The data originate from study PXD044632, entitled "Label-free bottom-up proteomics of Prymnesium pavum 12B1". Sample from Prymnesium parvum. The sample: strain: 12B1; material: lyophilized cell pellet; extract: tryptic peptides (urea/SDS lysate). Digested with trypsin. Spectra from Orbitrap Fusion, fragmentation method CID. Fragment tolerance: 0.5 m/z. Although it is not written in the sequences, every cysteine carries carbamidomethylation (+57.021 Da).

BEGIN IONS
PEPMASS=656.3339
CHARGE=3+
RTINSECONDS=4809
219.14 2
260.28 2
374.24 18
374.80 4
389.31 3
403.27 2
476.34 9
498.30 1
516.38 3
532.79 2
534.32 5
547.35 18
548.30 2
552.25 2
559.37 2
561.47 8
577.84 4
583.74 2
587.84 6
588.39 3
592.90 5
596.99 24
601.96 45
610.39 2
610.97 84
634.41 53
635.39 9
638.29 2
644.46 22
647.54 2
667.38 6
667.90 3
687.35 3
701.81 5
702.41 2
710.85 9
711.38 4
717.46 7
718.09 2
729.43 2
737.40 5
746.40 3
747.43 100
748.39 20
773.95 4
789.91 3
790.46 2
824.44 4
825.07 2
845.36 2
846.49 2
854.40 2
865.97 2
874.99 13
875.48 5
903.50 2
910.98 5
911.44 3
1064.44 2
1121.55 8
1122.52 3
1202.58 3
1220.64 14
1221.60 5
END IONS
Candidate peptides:
1. AFTTIDKDGDGVISASELK 0.99
Precursor mass error: -4.9 ppm
Bonds covered: 13 of 18
Residues whose order the peaks leave open: A1-F2, D6-D10
Peak annotations: 260.28 y2 | 389.31 y3 | 476.34 y4 | 547.35 y5 | 634.41 y6 | 747.43 y7 | 374.24 y7++ | 846.49 y8 | 903.50 y9 | 717.46 y14++ | 773.95 y15++ | 824.44 y16++ | 874.99 y17++ | 219.14 b2 | 534.32 b5 | 1121.55 b11 | 561.47 b11++ | 1220.64 b12 | 610.97 b12++ | 667.38 b13++ | 710.85 b14++ | 746.40 b15++ | 789.91 b16++ | 910.98 b18++ | 1202.58 b12-H2O | 601.96 b12-H2O++ | 737.40 b15-H2O++ | 548.30 y5 isotope | 635.39 y6 isotope | 748.39 y7 isotope | 1122.52 b11 isotope | 1221.60 b12 isotope